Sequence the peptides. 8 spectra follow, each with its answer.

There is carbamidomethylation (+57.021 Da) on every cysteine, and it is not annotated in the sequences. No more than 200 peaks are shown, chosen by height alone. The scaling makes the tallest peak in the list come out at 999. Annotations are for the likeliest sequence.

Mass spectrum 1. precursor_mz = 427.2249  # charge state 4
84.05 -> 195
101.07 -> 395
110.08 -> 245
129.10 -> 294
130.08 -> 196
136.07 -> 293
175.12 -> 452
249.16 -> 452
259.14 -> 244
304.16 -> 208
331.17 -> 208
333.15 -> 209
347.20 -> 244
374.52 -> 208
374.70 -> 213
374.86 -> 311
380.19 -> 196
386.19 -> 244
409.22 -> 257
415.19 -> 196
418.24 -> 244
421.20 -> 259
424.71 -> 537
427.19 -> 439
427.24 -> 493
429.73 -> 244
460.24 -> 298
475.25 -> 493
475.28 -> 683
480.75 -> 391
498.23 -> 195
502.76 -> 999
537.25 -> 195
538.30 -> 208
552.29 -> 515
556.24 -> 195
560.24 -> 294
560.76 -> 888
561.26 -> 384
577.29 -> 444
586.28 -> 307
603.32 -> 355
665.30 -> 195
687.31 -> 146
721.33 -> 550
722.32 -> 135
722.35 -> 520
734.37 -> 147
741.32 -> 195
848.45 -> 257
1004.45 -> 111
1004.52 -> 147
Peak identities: 502.76: b9^2+; 424.71: b7^2+; 552.29: b10^2+; 175.12: y1; 603.32: y6; 460.24: b4-H2O; 259.14: y2-NH3; 347.20: y3; 418.24: y4; 130.08: y2-NH3^2+; 84.05: imm Q-NH3; 734.37: b6; 1004.52: b9
Candidate: SHRPQQNVGVQGAATR
Probability correct: 0.90
Not ruled out: none found
Calculated mass: 1704.8768 Da; Source protein: Zinc finger protein 217 (ZNF217, O75362)

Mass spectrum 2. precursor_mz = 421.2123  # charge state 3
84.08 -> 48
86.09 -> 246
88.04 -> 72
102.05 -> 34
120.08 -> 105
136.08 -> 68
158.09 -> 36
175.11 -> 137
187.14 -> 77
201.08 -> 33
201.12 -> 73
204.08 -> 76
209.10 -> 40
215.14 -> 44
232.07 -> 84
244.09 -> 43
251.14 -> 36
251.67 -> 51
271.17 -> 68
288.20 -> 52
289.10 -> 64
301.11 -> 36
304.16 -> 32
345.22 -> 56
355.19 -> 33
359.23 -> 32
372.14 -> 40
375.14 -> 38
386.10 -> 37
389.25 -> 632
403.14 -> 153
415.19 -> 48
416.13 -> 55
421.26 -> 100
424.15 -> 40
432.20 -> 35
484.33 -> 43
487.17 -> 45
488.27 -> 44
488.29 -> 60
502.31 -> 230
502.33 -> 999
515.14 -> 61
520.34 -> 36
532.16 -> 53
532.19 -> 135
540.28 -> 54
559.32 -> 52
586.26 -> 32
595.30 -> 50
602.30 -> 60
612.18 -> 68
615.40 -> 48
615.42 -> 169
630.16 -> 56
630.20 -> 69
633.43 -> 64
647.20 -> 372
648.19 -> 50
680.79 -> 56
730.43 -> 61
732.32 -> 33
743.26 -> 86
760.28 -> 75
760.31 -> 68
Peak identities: 502.33: y4; 389.25: y3; 647.20: b6; 86.09: imm L/I; 615.42: y5; 403.14: b4; 532.19: b5; 743.26: b7-NH3; 232.07: b2; 204.08: a2; 760.28: b7; 88.04: imm D; 271.17: y2-NH3; 289.10: b3; 730.43: y6; 288.20: y2; 251.67: y4^2+; 215.14: IT internal; 484.33: y4-H2O; 386.10: b4-NH3; 301.11: GNE internal
Candidate: CAGNEDIITLR
Probability correct: 0.99
Not ruled out: none found
Calculated mass: 1260.6132 Da; Source protein: Proliferating cell nuclear antigen (PCNA, P12004)

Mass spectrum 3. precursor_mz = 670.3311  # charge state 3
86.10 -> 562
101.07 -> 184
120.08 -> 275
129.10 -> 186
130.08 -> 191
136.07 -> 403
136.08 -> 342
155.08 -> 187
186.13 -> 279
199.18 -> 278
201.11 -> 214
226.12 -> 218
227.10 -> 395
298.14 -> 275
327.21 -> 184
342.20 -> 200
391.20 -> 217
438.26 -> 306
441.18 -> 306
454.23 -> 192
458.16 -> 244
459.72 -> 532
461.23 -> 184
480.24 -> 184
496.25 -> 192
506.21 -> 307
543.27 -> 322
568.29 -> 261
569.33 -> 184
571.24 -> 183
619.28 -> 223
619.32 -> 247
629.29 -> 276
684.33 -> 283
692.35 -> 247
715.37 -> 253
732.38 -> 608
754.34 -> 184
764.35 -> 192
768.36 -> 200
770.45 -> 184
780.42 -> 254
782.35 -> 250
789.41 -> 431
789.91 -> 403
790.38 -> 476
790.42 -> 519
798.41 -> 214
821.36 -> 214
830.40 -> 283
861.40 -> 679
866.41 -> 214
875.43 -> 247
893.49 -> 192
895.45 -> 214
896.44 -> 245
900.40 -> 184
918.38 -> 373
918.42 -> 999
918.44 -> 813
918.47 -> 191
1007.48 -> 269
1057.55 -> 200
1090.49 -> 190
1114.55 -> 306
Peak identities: 918.44: y8; 732.38: b6; 459.72: y8^2+; 136.07: imm Y; 1114.55: y10; 199.18: a2; 298.14: PEA internal; 715.37: b6-NH3; 692.35: y6; 391.20: INY internal; 821.36: y7; 895.45: b7; 342.20: b3; 129.10: y1-H2O; 569.33: b5
Candidate: IIDINYYPVPEACLSNK
Probability correct: 0.90
Not ruled out: none found
Calculated mass: 2007.9976 Da; Source protein: Ribonucleoside-diphosphate reductase large subunit (RRM1, P23921)

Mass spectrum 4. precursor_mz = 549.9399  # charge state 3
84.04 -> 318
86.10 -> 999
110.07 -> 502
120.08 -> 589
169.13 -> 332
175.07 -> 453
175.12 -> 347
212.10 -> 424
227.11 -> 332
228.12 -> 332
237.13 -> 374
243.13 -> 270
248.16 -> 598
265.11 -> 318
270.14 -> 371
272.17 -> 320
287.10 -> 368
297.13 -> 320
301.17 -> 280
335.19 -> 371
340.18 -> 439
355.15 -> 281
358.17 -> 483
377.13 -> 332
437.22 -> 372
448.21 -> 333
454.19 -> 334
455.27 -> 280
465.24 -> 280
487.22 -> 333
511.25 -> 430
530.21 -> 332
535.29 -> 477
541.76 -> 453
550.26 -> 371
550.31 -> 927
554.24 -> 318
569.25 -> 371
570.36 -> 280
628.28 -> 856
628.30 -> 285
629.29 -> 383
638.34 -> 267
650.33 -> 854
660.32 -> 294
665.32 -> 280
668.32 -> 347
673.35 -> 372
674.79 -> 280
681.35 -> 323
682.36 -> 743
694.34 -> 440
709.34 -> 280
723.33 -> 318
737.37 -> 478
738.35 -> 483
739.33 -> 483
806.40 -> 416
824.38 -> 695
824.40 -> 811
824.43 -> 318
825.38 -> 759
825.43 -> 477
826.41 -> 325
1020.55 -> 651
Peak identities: 86.10: imm L/I; 650.33: y6; 824.40: y8; 248.16: y2; 737.37: y7; 806.40: b9-H2O; 335.19: y3; 287.10: b4; 377.13: SSDS internal; 681.35: y13^2+; 824.43: b9; 628.30: b7
Candidate: GGGDVLEPVSSDSLSTK
Probability correct: 0.90
Not ruled out: none found
Calculated mass: 1646.7999 Da; Source protein: WD repeat-containing protein 44 (WDR44, Q5JSH3)

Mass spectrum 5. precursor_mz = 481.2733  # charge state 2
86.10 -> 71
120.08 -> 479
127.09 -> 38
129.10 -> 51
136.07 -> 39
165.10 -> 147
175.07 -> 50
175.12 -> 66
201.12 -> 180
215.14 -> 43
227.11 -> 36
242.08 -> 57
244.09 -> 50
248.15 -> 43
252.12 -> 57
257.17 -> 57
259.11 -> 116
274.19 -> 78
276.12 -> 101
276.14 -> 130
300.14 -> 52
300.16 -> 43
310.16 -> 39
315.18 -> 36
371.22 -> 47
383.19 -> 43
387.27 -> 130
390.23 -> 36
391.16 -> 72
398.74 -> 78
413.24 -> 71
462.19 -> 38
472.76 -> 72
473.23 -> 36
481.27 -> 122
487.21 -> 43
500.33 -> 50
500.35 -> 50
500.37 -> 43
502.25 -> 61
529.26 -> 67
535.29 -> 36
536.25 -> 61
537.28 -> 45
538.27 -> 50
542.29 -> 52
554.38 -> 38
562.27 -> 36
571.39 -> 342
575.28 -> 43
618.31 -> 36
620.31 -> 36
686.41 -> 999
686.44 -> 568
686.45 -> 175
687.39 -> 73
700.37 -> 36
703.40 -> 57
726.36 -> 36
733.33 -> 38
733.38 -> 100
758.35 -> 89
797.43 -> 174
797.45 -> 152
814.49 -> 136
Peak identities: 686.44: y5; 387.27: y3; 481.27: p^2+; 276.12: b3; 472.76: p-NH3^2+; 86.10: imm L/I; 175.12: y1; 500.35: y4; 575.28: b5; 462.19: b4
Candidate: TSSWLVLR
Probability correct: 0.85
Not ruled out: none found
Calculated mass: 960.5393 Da; Source protein: Trinucleotide repeat-containing gene 6C protein (TNRC6C, Q9HCJ0)

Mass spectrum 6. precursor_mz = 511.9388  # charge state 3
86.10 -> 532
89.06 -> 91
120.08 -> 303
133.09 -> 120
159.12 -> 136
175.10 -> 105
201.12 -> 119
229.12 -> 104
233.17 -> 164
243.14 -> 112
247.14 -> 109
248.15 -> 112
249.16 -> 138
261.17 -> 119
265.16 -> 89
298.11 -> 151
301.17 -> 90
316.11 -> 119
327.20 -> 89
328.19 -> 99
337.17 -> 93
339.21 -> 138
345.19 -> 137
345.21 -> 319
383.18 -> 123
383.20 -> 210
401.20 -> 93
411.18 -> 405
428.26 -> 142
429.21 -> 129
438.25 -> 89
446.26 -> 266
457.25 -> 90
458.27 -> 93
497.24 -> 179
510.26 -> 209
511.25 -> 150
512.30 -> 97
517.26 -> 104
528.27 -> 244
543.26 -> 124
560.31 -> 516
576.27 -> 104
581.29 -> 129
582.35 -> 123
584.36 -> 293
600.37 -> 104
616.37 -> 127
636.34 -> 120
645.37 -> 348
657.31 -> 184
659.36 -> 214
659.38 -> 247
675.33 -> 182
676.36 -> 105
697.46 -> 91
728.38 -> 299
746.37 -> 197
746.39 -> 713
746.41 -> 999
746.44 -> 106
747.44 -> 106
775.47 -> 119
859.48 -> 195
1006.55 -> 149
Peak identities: 746.41: y7; 86.10: imm L/I; 560.31: y5; 411.18: b4-H2O; 345.21: y3; 120.08: imm F; 728.38: y7-H2O; 446.26: y4; 659.38: y6; 528.27: b5; 510.26: b5-H2O; 859.48: y8; 675.33: b6; 298.11: b3-H2O; 1006.55: y9; 428.26: y4-H2O; 201.12: IS internal; 316.11: b3; 247.14: VF internal; 328.19: y3-NH3; 327.20: y3-H2O
Candidate: EADLVFISVNTPTK
Probability correct: 0.99
Not ruled out: none found
Calculated mass: 1532.8086 Da; Source protein: UDP-glucose 6-dehydrogenase (UGDH, O60701)

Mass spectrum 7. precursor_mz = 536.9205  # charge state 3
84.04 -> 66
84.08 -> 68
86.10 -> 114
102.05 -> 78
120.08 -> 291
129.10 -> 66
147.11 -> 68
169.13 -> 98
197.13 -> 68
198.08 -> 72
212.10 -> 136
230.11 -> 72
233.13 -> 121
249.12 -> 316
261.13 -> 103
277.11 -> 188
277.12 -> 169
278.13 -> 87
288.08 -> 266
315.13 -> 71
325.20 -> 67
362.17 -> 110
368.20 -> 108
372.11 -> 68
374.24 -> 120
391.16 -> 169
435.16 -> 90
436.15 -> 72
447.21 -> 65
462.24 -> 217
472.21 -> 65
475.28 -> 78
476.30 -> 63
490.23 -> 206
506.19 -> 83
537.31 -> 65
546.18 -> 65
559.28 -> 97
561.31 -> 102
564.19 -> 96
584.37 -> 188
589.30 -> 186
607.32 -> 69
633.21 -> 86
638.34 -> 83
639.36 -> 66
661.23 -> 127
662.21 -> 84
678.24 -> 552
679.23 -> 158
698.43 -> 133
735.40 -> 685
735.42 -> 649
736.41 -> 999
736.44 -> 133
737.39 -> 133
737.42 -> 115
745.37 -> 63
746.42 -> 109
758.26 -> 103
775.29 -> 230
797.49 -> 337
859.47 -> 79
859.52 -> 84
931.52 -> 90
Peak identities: 735.40: y7; 678.24: b6; 120.08: imm F; 288.08: b3; 775.29: b7; 490.23: PYTGA internal; 391.16: FEN internal; 212.10: TGA-H2O internal; 374.24: y4; 368.20: y7^2+; 758.26: b7-NH3; 564.19: b5; 435.16: b4; 931.52: y9; 638.34: y6; 102.05: imm E; 475.28: y5; 230.11: TGA internal; 84.08: imm K-NH3; 147.11: y1; 84.04: imm E-H2O; 546.18: b5-H2O
Candidate: DGDFENPVPYTGAVK
Probability correct: 0.99
Not ruled out: none found
Calculated mass: 1607.7468 Da; Source protein: Endoplasmic reticulum resident protein 29 (ERP29, P30040)

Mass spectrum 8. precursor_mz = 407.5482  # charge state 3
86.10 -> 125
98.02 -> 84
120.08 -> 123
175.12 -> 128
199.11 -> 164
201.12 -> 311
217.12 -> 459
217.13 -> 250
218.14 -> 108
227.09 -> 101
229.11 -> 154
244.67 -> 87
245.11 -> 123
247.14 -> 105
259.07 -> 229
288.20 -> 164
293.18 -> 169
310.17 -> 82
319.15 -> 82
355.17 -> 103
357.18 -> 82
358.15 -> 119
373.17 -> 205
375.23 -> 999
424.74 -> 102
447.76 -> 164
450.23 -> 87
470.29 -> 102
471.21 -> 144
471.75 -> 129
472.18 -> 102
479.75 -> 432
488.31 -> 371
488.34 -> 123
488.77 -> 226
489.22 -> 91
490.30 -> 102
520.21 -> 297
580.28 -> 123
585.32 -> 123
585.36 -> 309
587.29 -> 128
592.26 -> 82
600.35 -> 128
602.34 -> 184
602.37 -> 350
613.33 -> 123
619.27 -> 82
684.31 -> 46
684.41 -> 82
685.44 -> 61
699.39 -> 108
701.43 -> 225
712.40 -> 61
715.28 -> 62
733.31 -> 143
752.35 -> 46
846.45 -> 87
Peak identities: 488.31: y4; 602.37: y5; 520.21: b4; 701.43: y6; 288.20: y2; 733.31: b6; 175.12: y1; 86.10: imm L/I; 244.67: y4^2+; 619.27: b5; 684.41: y6-NH3
Candidate: DRM(+15.99)TVNSLIR
Probability correct: 0.95
Not ruled out: none found
Calculated mass: 1219.6343 Da; Source protein: DENN domain-containing protein 5B (DENND5B, Q6ZUT9)

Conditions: The sample analysed here came from Homo sapiens. One-shot shotgun proteome profiling of a human induced pluripotent stem cell line without prefractionation, using a long monolithic silica C18 capillary column and a long gradient. Measurements were made in triplicate to build a customised protein database. Tryptic digest of 4 µg cell lysate injected directly onto a 2 m, 100 µm i.d. monolithic silica C18 capillary column; 8 h gradient at 500 nL/min; TripleTOF 5600. Digestion enzyme: trypsin. Instrument of acquisition: TripleTOF 5600.